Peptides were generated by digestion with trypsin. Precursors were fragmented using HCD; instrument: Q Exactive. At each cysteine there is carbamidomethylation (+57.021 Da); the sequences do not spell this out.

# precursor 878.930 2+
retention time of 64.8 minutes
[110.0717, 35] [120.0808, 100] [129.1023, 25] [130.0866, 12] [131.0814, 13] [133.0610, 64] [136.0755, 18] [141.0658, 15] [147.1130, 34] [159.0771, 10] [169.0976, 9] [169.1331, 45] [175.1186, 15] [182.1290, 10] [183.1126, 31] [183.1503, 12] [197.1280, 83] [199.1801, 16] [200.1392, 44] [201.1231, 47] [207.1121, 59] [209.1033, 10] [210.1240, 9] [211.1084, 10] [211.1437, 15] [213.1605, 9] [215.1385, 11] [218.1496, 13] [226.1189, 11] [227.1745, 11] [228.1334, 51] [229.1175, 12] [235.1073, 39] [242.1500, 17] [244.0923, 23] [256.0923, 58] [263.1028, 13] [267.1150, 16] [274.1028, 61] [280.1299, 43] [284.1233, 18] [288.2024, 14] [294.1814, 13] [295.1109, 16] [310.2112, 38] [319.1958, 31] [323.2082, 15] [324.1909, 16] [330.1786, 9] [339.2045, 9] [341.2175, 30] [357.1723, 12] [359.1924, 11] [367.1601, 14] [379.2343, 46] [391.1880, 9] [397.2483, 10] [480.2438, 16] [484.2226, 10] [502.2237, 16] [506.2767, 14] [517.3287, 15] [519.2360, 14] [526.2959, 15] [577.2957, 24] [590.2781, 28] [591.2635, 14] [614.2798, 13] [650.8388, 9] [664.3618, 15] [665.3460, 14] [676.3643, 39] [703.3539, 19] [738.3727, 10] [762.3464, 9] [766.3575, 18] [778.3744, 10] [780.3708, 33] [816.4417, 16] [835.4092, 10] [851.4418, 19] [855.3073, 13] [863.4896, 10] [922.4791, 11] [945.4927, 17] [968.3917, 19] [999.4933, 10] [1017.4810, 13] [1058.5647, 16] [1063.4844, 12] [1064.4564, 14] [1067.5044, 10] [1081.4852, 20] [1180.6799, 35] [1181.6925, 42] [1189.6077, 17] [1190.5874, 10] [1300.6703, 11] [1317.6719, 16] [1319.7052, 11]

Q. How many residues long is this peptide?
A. A total of 15 residues.

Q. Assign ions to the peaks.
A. immonium F 120.0808, y1 133.0610, y2-NH3 263.1028, a2 267.1150, y2 280.1299, b2 295.1109, y3 367.1601, y4 480.2438, y6 676.3643, b7 855.3073, b8 968.3917, b9-CH4SO 1017.4810, b9-H2O 1063.4844, b9-NH3 1064.4564, b9 1081.4852

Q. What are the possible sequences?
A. M(+15.99)FSNTEELLPVISFN (almost certain)